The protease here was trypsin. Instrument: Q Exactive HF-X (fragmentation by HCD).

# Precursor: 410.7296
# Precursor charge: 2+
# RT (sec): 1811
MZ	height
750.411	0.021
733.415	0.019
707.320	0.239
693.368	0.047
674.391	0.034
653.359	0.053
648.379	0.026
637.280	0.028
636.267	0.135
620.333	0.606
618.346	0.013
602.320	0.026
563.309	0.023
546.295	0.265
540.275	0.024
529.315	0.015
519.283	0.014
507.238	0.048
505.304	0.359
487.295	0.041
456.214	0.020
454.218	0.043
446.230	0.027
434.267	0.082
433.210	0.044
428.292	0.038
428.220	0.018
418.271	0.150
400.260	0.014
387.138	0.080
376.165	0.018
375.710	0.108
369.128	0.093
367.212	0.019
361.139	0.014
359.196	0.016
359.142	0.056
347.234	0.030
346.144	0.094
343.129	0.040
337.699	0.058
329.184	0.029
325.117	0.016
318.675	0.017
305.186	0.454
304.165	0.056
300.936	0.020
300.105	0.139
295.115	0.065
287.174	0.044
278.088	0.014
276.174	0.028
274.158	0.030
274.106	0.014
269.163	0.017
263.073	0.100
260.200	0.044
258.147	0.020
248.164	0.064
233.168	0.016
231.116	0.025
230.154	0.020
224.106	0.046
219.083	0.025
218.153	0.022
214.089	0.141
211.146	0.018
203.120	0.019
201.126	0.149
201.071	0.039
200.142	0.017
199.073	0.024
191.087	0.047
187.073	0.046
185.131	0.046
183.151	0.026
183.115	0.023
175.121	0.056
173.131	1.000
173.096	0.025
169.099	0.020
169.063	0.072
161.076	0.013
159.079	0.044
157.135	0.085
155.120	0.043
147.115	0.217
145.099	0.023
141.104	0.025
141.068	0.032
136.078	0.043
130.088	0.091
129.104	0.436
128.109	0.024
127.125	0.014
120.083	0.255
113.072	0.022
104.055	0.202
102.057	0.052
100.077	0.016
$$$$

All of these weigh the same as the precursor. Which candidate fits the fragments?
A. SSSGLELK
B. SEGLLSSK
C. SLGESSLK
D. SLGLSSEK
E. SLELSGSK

C. The b and y ion matches total 4 for A, 5 for B, 10 for C, 7 for D and 5 for E.

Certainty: confident, 99%
Fragment matches:
102.057: immonium E
129.104: y1-H2O
130.088: y1-NH3
147.115: y1
173.131: a2
183.115: b2-H2O
201.126: b2
230.154: a3
258.147: b3
260.200: y2
274.106: int GES
347.234: y3
361.139: int GESS
367.212: y7 2+
434.267: y4
456.214: b5-H2O
563.309: y5
602.320: y6-H2O
620.333: y6
733.415: y7